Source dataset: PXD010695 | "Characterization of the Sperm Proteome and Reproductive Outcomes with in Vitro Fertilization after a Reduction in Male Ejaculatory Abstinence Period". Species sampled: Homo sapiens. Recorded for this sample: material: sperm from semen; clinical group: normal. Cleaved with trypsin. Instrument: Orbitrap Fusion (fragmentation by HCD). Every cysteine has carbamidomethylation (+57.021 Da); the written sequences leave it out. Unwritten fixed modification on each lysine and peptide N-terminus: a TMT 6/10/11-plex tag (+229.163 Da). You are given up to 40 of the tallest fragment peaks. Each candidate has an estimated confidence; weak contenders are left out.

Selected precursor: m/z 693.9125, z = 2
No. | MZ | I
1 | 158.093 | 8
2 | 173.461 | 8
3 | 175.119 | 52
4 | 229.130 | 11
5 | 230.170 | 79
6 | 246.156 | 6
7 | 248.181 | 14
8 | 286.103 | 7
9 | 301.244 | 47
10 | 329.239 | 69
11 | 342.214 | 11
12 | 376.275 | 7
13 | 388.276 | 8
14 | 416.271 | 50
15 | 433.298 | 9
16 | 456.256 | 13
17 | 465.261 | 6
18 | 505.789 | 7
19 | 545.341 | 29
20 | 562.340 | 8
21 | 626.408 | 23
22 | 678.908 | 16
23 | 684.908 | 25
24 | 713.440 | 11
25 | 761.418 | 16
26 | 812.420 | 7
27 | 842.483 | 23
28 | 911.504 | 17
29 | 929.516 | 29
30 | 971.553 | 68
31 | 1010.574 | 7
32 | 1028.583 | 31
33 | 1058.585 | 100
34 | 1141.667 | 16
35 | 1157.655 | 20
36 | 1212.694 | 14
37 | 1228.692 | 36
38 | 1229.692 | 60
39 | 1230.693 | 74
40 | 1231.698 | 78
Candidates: {"VSPISESVLAR": "confident, 99%"}
Elemental formula: C58[13C]4H108N15[15N]O19 | Precursor mass error: +1.7 ppm | Bond coverage: 9 of 10 | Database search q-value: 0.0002 | Protein's organism: Homo sapiens | Measured neutral mass: 1385.810 Da | Order not shown by the fragments: P3-I4
Interpreted peaks:
158.093: y1-NH3
175.119: y1
229.130: y2-NH3
230.170: whole tag
246.156: y2
301.244: a1
329.239: b1
342.214: y3-NH3
388.276: a2
416.271: b2
545.341: y5
626.408: b4
684.908: prec-H2O^2
713.440: b5
761.418: y7
842.483: b6
911.504: b7-H2O
929.516: b7
971.553: y9
1010.574: b8-H2O
1028.583: b8
1058.585: y10
1141.667: b9
1212.694: b10